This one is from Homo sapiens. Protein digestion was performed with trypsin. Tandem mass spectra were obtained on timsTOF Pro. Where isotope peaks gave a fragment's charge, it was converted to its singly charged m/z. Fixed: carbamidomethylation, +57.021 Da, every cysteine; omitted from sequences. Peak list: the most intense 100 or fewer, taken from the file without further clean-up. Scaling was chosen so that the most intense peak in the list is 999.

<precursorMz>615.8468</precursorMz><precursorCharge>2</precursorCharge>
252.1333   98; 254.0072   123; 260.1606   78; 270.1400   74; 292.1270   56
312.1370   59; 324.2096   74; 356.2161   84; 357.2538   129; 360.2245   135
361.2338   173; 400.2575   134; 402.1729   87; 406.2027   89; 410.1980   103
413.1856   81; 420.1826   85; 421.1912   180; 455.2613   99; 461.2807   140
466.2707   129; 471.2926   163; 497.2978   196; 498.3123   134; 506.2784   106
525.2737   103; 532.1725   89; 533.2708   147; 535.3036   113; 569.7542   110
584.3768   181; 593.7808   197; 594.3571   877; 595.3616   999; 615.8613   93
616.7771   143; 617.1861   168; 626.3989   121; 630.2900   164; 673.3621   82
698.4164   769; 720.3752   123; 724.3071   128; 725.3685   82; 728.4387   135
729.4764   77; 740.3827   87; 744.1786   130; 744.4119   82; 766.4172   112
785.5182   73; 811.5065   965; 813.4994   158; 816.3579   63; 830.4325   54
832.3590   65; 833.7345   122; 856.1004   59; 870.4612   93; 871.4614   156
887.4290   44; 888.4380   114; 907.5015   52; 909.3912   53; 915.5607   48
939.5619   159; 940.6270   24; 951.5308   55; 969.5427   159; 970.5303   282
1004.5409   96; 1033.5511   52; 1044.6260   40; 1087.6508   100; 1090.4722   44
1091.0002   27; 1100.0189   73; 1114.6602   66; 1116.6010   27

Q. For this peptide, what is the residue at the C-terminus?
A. Lysine [K].

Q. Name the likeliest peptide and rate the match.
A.
#1 SGFQINLNPLK (99%)

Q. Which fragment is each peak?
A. y7 (811.5065); y6 (698.4164); y5 (584.3768); b6-NH3 (630.2900); y4 (471.2926); y8 (939.5619); b5 (533.2708); y3 (357.2538); y9-NH3++ (535.3036); int INLN (455.2613); b4-H2O (402.1729); b4 (420.1826); b3 (292.1270)

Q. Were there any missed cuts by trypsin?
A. The peptide contains none.

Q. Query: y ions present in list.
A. y3, y4, y5, y6, y7 and y8.

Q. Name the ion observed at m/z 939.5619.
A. The ion observed at m/z 939.5619 is y8. It represents the last 8 residues (QINLNPLK), charge 1+.

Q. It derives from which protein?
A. Synaptophysin-like protein 1 (SYPL1, Q16563), residues 20 to 30.